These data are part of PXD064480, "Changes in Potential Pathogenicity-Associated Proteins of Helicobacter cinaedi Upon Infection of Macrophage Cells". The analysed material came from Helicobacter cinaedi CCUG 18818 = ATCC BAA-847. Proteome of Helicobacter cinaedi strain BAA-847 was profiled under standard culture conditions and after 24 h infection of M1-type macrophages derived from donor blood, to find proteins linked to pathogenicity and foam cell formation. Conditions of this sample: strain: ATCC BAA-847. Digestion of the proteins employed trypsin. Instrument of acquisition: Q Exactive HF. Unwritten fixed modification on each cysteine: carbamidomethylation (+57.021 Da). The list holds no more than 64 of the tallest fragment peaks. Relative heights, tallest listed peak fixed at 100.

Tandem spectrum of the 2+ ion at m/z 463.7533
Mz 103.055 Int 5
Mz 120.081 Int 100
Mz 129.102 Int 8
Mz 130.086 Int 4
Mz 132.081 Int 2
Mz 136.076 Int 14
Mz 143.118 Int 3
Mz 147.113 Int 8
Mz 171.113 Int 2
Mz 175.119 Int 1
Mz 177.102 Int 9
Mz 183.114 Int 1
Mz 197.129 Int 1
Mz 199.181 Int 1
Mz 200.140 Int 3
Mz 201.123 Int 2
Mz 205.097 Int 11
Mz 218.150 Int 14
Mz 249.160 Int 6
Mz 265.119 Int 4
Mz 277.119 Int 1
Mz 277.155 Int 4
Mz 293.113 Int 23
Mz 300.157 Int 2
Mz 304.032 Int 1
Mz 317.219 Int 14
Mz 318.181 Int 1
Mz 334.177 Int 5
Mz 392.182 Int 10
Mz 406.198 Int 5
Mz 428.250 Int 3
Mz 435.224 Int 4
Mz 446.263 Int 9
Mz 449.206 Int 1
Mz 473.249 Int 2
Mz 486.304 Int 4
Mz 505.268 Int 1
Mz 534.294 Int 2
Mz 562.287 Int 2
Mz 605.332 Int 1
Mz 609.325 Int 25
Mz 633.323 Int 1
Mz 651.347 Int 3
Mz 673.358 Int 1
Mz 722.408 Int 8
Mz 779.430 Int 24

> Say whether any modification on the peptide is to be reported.
No reportable modification.

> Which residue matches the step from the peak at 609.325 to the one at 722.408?
Gap of 113.083 observed, consistent with residue mass 113.084 for leucine or isoleucine (L/I).

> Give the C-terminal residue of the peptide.
Residue: lysine (K).

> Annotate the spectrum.
ion	m/z
immonium F	120.08
y_1-H2O+	129.10
y_1-NH3+	130.09
immonium Y	136.08
int GI-CO	143.12
y_1+	147.11
int GI	171.11
a_2+	177.10
y_2-H2O+	200.14
y_2-NH3+	201.12
b_2+	205.10
y_2+	218.15
int IY-CO	249.16
int YE-CO	265.12
int IY	277.16
int YE	293.11
int EVA	300.16
y_3+	317.22
b_3+	318.18
int GIY	334.18
int YEV	392.18
int IYE	406.20
y_4-H2O+	428.25
y_4+	446.26
int IYEV	505.27
y_5+	609.33
y_6+	722.41
y_7+	779.43

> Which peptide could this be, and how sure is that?
FGIYEVAK (secure, 99%)

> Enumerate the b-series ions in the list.
b2 and b3.

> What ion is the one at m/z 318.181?
Identity of m/z 318.181: b_3+ - the first 3 residues (FGI), charge 1+.

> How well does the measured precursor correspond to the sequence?
The theoretical value, m/z 463.7527, yields a relative error of +1.2 ppm.